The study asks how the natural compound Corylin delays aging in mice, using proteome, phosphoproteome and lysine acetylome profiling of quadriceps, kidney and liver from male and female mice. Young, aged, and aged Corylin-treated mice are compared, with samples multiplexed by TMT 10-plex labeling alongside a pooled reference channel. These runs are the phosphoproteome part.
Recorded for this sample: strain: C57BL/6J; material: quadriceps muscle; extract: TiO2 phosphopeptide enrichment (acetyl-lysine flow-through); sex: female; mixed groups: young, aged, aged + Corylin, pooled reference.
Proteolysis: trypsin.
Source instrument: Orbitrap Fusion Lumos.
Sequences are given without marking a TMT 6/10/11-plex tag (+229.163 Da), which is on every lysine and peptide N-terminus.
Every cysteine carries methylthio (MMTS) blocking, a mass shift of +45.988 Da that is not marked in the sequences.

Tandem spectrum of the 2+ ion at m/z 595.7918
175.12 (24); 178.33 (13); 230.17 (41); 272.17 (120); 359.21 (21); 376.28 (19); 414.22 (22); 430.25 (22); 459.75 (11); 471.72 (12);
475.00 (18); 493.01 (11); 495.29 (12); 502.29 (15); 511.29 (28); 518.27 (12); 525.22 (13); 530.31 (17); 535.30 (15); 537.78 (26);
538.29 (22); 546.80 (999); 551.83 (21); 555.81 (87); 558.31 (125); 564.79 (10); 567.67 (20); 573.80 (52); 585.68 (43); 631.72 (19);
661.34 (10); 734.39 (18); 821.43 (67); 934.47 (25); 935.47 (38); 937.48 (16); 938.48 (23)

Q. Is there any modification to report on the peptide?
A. Yes, list phosphorylation on S6.

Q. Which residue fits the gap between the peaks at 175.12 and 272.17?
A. Measured gap 97.05 versus residue mass 97.05: a match to proline (P).

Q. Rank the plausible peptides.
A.
- EAQPPS[+79.9663]PR (confidence 99%)

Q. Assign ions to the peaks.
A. 175.12 is y1 | 230.17 is cleaved tag | 272.17 is y2 | 359.21 is b1 | 430.25 is b2 | 530.31 is a3 | 535.30 is y5-H3PO4 | 546.80 is prec-H3PO4++ | 558.31 is b3 | 821.43 is b6-H3PO4